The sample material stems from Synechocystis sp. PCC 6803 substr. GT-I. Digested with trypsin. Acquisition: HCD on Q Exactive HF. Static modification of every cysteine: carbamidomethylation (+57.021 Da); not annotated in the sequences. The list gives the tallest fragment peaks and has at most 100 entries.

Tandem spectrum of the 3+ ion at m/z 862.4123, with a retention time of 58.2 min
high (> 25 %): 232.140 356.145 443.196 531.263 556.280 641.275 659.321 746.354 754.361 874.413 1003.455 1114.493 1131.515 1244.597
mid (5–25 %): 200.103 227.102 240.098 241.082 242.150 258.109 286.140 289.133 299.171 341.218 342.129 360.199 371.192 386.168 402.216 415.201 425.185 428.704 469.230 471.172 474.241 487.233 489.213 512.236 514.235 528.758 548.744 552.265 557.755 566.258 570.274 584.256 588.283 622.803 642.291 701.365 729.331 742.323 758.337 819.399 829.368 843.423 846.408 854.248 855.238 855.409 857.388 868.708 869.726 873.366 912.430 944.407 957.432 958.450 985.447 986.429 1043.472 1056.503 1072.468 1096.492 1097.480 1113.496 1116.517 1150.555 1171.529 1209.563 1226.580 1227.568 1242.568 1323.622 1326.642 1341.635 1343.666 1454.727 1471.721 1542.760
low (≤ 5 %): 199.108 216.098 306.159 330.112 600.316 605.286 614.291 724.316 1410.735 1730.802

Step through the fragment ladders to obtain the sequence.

At charge 3+, a precursor m/z of 862.4123 gives a neutral mass of 2584.215 Da.

Beginning at water plus a proton (19.018), read the y ions from the C-terminus:
y2 232.140: +213.122 = maybe G + R, or N + V; order not shown
y3 360.199: +128.059 = Q
y4 474.241: +114.042 = N
y5 531.263: +57.022 = G
y6 659.321: +128.058 = Q
y7 746.354: +87.033 = S
y8 874.413: +128.059 = Q
y9 1003.455: +129.042 = E
y10 1131.515: +128.060 = Q
y11 1244.597: +113.082 = L/I
y12 1343.666: +99.069 = V
y13 1471.721: +128.055 = Q
y14 1542.760: +71.039 = A
MH+ minus the last y ion: 1042.46 = a gap (residues unknown)

b series (read from the N-terminus; start 1.007, a proton):
b? 286.140: +285.133 = maybe E + R, or V + W; order not shown
b? 512.236: +226.096 = maybe E + P; order not shown
b? 641.275: +129.039 = E
b? 754.361: +113.086 = L/I
b? 855.409: +101.048 = T
b? 912.430: +57.021 = G
b? 1043.472: +131.042 = M
b? 1242.568: +199.096 = maybe A + Q; order not shown
b? 1341.635: +99.067 = V
b? 1454.727: +113.092 = L/I

Putting the steps together: <gap 285.133><gap 226.096>ELTGMAQVLQEQSQGNQ<gap 213.122>. This is not a full sequence. L stands for leucine or isoleucine, which have the same mass.

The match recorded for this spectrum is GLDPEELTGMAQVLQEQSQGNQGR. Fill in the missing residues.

Gap 285.133 -> GLD (285.132)
Gap 226.096 -> PE (226.095)
Gap 213.122 -> GR (213.123)
Whole peptide: calculated 2584.219 Da, measured 2584.215.

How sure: 0.99
Assignments: 199.108 is internal PE-CO; 200.103 is internal AQ; 216.098 is internal QS; 227.102 is internal PE; 232.140 is y2; 240.098 is internal QE-H2O; 242.150 is internal LQ; 258.109 is internal QE; 286.140 is b3; 299.171 is internal AQV; 341.218 is internal QVL; 342.129 is internal DPE; 356.145 is internal PEE; 360.199 is y3; 371.192 is internal LQE; 386.168 is internal QEQ; 428.704 is y8-H2O++; 469.230 is internal PEEL; 471.172 is internal DPEE; 474.241 is y4; 512.236 is b5; 514.235 is y5-NH3; 531.263 is y5; 566.258 is y10++; 570.274 is internal PEELT; 614.291 is y11-NH3++; 622.803 is y11++; 641.275 is b6; 642.291 is y6-NH3; 659.321 is y6; 729.331 is y7-NH3; 746.354 is y7; 754.361 is b7; 855.409 is b8; 857.388 is y8-NH3; 874.413 is y8; 912.430 is b9; 985.447 is y9-H2O; 986.429 is y9-NH3; 1003.455 is y9; 1043.472 is b10; 1096.492 is b11-H2O; 1113.496 is y10-H2O; 1131.515 is y10; 1150.555 is y21++; 1226.580 is y11-H2O; 1227.568 is y11-NH3; 1242.568 is b12; 1244.597 is y11; 1323.622 is b13-H2O; 1326.642 is y12-NH3; 1341.635 is b13; 1343.666 is y12; 1454.727 is b14; 1471.721 is y13; 1542.760 is y14